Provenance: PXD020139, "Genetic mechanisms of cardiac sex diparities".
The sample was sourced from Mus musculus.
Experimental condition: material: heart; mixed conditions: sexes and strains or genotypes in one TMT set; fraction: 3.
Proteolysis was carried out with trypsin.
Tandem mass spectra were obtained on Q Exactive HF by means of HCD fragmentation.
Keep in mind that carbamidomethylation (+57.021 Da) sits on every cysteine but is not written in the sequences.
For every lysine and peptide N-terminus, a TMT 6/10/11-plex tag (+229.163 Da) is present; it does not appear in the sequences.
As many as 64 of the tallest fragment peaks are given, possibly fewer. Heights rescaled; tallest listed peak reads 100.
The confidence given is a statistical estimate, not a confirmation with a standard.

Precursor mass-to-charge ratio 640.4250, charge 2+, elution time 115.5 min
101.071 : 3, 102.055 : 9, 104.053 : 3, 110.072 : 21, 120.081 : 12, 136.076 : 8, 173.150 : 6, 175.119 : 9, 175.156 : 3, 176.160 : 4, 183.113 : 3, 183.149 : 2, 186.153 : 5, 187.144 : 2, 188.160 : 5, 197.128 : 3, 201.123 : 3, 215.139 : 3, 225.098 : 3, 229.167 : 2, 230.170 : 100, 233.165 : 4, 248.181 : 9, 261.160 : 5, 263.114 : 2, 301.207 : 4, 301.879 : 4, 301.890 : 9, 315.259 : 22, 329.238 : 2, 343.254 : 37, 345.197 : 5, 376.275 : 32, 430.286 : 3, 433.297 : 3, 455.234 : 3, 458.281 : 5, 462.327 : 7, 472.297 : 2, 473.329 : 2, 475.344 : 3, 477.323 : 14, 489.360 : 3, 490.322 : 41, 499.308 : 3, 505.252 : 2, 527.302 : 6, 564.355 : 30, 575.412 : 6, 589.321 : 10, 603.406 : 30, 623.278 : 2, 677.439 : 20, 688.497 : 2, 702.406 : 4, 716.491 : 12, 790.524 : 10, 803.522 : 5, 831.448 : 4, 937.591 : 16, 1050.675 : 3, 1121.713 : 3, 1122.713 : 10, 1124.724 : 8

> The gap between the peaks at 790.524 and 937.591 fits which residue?
Difference 147.067, in line with phenylalanine (F) (residue mass 147.068).

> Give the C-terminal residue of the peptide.
The residue is lysine (K).

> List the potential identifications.
LFIISTK
Confidence: 99%
Other contenders: nothing close

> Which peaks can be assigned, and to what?
376.275 y1; 477.323 y2; 564.355 y3; 677.439 y4; 790.524 y5; 937.591 y6; 343.254 b1; 490.322 b2; 603.406 b3; 716.491 b4; 803.522 b5; 315.259 a1; 462.327 a2; 575.412 a3; 688.497 a4; 183.113 int. IS-H2O; 201.123 int. IS; 233.165 int. FI-CO; 261.160 int. FI; 120.081 imm(F); 230.170 tag ion

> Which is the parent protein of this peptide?
Transcriptional regulator ATRX (Atrx, Q61687), residues 2095 to 2101.

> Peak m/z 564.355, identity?
The annotation at m/z 564.355 is y3, which stands for the last 3 residues (STK), charge 1+.

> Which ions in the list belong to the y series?
y1, y2, y3, y4, y5 and y6.

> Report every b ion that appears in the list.
b1, b2, b3, b4 and b5.